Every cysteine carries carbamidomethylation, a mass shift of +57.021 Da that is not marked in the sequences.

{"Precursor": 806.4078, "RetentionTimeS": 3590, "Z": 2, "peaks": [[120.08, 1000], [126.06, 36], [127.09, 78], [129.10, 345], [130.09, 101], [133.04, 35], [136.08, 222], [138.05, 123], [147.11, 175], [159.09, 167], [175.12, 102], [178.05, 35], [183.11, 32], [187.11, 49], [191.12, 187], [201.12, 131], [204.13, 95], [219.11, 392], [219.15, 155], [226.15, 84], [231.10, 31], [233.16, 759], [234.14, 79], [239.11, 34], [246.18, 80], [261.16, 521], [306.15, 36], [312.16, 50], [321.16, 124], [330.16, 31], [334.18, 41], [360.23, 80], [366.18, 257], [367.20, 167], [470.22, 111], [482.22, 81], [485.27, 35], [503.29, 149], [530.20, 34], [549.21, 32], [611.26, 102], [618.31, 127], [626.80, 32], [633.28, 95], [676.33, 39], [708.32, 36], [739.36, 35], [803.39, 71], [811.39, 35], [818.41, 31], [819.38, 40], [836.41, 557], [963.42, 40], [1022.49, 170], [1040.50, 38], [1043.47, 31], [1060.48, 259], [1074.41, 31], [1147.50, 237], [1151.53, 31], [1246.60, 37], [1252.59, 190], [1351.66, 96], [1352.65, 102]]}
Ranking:
* FIVTEWPKEDYGK: 0.99
Mods: none
Calculated monoisotopic mass: 1610.7981 Da
Error: +1.9 ppm
Matched intensity: 66%
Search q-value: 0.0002
Measured neutral mass: 1610.801 Da
Order not fixed by the main ion series: F1-I2
Fragment ions: 120.08 (immonium F), 233.16 (a2), 836.41 (y7), 261.16 (b2), 129.10 (y1-18), 136.08 (immonium Y), 1252.59 (y10), 147.11 (y1), 1022.49 (y8), 367.20 (y3), 159.09 (immonium W), 201.12 (internal-VT), 470.22 (internal-PKED), 611.26 (y5), 1352.65 (y11+i), 130.09 (y1-17), 1351.66 (y11), 204.13 (y2), 633.28 (internal-PKEDY), 226.15 (internal-PK), 482.22 (y4), 360.23 (b3), 312.16 (internal-VTE-18), 187.11 (y2-17), 819.38 (y7-17), 676.33 (y11^2), 739.36 (y6), 626.80 (y10^2), 183.11 (internal-VT-18), 330.16 (internal-VTE), 231.10 (internal-TE), 818.41 (y7-18), 1151.53 (y9)

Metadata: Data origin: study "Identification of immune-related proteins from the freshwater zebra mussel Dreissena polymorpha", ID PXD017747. Organism: Dreissena polymorpha. Digest: trypsin. Instrument of acquisition: Q Exactive HF.